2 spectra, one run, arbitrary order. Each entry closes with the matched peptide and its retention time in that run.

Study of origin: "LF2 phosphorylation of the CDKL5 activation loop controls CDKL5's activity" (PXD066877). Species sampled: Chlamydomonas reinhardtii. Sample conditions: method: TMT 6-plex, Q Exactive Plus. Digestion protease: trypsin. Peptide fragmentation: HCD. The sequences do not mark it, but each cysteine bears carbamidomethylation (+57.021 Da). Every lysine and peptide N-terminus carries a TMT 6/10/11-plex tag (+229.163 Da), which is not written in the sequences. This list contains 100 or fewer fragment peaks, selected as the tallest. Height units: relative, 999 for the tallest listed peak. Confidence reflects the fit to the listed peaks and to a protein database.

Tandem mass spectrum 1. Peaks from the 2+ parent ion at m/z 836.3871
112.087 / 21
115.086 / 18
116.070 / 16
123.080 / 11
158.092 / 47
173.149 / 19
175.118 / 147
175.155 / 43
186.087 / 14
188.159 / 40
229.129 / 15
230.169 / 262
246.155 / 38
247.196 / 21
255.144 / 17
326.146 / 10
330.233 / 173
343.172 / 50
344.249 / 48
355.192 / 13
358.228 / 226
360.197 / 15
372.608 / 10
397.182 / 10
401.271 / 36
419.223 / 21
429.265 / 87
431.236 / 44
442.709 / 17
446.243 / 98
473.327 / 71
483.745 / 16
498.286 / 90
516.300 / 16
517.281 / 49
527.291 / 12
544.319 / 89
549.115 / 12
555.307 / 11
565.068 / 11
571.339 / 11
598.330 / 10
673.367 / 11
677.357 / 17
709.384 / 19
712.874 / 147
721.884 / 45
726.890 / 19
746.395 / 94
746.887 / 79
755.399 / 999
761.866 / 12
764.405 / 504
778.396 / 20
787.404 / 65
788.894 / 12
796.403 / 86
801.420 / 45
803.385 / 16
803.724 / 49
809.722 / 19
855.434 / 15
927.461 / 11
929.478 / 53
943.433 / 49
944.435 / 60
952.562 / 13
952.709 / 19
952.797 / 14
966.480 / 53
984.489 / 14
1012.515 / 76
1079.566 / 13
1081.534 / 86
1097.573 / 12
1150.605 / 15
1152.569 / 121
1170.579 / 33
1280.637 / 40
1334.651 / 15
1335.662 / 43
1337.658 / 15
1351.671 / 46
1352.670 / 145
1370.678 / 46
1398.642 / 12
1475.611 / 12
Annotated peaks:
  175.118 y1
  246.155 y2
  360.197 y3
  431.236 y4
  544.319 y5
  673.367 y6
  801.420 y7
  929.478 y8
  358.228 b1
  429.265 b2
  158.092 y1-NH3
  229.129 y2-NH3
  343.172 y3-NH3
  527.291 y5-NH3
  1012.515 y9-CH4SO
  498.286 b3-H3PO4
  330.233 a1
  401.271 a2
  787.404 precursor-H3PO4²⁺
  112.087 imm. R-NH3
  230.169 intact tag
Assignment: QAS(ph)M(ox)QQELANAR, very high, 99%
Retention time: 101.7 min

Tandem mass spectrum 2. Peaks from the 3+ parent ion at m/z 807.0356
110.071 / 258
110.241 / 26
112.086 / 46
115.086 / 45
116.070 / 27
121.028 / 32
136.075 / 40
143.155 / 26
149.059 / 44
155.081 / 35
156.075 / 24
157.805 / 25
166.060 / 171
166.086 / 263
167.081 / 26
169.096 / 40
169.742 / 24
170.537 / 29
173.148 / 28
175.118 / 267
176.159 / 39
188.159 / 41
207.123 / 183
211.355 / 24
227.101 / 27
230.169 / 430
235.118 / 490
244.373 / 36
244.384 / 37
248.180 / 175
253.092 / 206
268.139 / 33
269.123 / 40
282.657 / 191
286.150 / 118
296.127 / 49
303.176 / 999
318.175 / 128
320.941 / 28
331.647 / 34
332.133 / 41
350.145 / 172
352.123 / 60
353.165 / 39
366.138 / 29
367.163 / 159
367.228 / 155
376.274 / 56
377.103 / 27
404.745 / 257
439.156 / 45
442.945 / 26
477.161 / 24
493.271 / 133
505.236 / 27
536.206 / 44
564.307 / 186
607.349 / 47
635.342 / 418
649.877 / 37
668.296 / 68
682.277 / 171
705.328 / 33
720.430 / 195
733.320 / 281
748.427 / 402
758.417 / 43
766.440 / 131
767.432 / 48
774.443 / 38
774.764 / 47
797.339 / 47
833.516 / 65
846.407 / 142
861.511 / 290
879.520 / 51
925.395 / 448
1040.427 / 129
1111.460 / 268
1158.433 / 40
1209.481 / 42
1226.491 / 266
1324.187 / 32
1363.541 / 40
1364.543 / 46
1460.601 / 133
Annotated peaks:
  175.118 y1
  303.176 y2
  505.236 y4
  668.296 y5
  797.339 y6
  925.395 y8
  1040.427 y9
  1111.460 y10
  1226.491 y11
  1363.541 y12
  682.277 y12²⁺
  1460.601 y13
  367.228 b1
  296.127 b3²⁺
  331.647 b4²⁺
  733.320 b5
  367.163 b5²⁺
  846.407 b6
  286.150 y2-NH3
  493.271 b3-H3PO4
  564.307 b4-H3PO4
  282.657 b4-H3PO4²⁺
  635.342 b5-H3PO4
  318.175 b5-H3PO4²⁺
  748.427 b6-H3PO4
  861.511 b7-H3PO4
  705.328 a5
  207.123 internal PH-CO
  235.118 internal PH
  253.092 internal HD
  350.145 internal PHD
  439.156 internal HDAD
  536.206 internal PHDAD
  110.071 imm. H
  112.086 imm. R-NH3
  136.075 imm. Y
  230.169 intact tag
  1364.543 y12 iso1
Assignment: HGS(ph)AALLPHDADGAEYSDQR, very high, 99%
Retention time: 129.8 min